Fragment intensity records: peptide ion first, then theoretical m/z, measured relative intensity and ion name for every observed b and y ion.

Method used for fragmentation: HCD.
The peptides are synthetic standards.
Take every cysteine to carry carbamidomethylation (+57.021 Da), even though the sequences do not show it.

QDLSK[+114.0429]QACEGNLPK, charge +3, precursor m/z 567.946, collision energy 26
- [817.387,100] [y7]
- [657.357,80] [y6]
- [888.424,74] [y8]
- [244.166,57] [y2]
- [528.314,51] [y5]
- [673.330,40] [y11++]
- [729.872,38] [y12++]
- [409.197,35] [y7++]
- [629.814,28] [y10++]
- [244.093,20] [b2]
- [443.225,18] [b7++]
- [787.386,16] [y13++]
- [444.716,15] [y8++]
- [147.113,14] [y1]
- [1016.483,14] [y9]
- [357.177,13] [b3]
- [686.347,13] [b5]
- [357.250,9] [y3]
- [444.209,8] [b4]
- [508.745,5] [y9++]

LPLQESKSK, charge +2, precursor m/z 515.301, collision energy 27
- [458.759,100] [y8++]
- [147.113,25] [y1]
- [819.457,16] [y7]
- [211.144,15] [b2]
- [706.373,12] [y6]
- [916.510,9] [y8]
- [410.232,6] [y7++]
- [234.145,5] [y2]
- [449.272,5] [y4]
- [796.456,5] [b7]
- [324.228,4] [b3]
- [578.314,4] [y5]
- [452.287,3] [b4]
- [581.329,3] [b5]

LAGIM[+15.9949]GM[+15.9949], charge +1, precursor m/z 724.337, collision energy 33
- [370.110,100] [y3]
- [242.150,33] [b3]
- [223.075,17] [y2]
- [166.053,15] [y1]
- [355.234,15] [b4]
- [502.269,12] [b5]
- [540.216,10] [y5]
- [483.194,6] [y4]
- [185.128,5] [b2]
- [611.253,5] [y6]

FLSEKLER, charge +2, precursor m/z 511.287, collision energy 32
- [761.415,100] [y6]
- [381.211,26] [y6++]
- [437.753,20] [y7++]
- [545.341,17] [y4]
- [261.160,15] [b2]
- [674.383,13] [y5]
- [874.499,11] [y7]
- [175.119,9] [y1]
- [417.246,9] [y3]
- [304.162,3] [y2]
- [348.192,3] [b3]
- [273.174,2] [y4++]

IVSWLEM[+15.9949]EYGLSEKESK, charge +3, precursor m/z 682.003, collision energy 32
- [916.425,100] [y15++]
- [213.160,78] [b2]
- [877.463,65] [y8]
- [779.869,59] [y13++]
- [707.357,44] [y6]
- [1040.526,40] [y9]
- [234.145,37] [y2]
- [723.327,27] [y12++]
- [491.282,24] [y4]
- [1169.568,23] [y10]
- [872.909,22] [y14++]
- [658.806,18] [y11++]
- [363.187,16] [y3]
- [820.441,16] [y7]
- [965.959,15] [y16++]
- [1316.604,13] [y11]
- [1445.646,13] [y12]
- [300.192,12] [b3]
- [620.325,12] [y5]
- [147.113,11] [y1]
- [875.433,7] [b7]
- [841.411,6] [b14++]
- [1558.730,6] [y13]
- [520.767,5] [y9++]
- [354.182,2] [y6++]
- [439.235,2] [y8++]
- [486.271,2] [b4]
- [410.724,1] [y7++]

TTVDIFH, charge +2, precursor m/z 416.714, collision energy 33
- [156.077,100] [y1]
- [303.145,35] [y2]
- [531.256,18] [y4]
- [203.103,11] [b2]
- [630.325,11] [y5]
- [416.229,8] [y3]
- [731.372,3] [y6]

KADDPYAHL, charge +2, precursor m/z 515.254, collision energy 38
- [269.161,100] [y2]
- [600.314,41] [y5]
- [340.198,27] [y3]
- [761.346,27] [b7]
- [430.193,24] [b4]
- [315.166,10] [b3]
- [901.405,9] [y8]
- [690.309,8] [b6]
- [503.261,6] [y4]
- [715.341,6] [y6]
- [200.139,5] [b2]
- [830.368,5] [y7]
- [132.102,3] [y1]
- [527.246,3] [b5]
- [898.405,1] [b8]

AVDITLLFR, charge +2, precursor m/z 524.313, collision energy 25
- [877.514,100] [y7]
- [649.403,56] [y5]
- [171.113,35] [b2]
- [286.140,34] [b3]
- [548.355,17] [y4]
- [762.487,17] [y6]
- [435.271,12] [y3]
- [322.187,8] [y2]
- [399.224,6] [b4]
- [500.271,4] [b5]
- [175.119,3] [y1]
- [488.795,2] [y8++]
- [613.356,2] [b6]